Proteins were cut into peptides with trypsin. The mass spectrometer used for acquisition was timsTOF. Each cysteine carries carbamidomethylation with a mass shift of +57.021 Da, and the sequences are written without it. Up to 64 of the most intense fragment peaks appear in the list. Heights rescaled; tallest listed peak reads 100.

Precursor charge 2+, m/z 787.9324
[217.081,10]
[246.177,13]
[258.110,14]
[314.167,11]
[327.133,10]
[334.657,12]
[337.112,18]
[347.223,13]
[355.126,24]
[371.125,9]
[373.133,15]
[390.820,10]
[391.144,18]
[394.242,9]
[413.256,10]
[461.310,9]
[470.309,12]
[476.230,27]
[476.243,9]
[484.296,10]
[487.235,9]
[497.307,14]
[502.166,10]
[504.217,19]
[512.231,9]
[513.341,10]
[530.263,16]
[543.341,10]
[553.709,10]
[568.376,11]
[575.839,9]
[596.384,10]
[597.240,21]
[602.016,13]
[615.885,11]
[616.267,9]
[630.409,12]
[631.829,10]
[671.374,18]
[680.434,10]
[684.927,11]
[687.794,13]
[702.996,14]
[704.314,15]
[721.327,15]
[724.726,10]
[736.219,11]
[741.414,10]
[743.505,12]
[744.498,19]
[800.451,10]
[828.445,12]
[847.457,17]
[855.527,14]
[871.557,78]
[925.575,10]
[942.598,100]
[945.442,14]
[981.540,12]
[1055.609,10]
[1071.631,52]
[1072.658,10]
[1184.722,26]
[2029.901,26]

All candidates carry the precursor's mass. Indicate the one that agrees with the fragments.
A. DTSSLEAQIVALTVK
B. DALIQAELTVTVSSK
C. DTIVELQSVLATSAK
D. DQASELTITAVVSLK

A, i.e. DTSSLEAQIVALTVK.

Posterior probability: 99%
Interpreted peaks:
246.177 → y2+
347.223 → y3+
630.409 → y6+
743.505 → y7+
871.557 → y8+
942.598 → y9+
1071.631 → y10+
1184.722 → y11+
217.081 → b2+
391.144 → b4+
704.314 → b7+
945.442 → b9+
513.341 → y5-H2O+
925.575 → y9-NH3+
671.374 → y13-NH3++
373.133 → b4-H2O+
314.167 → internal LEA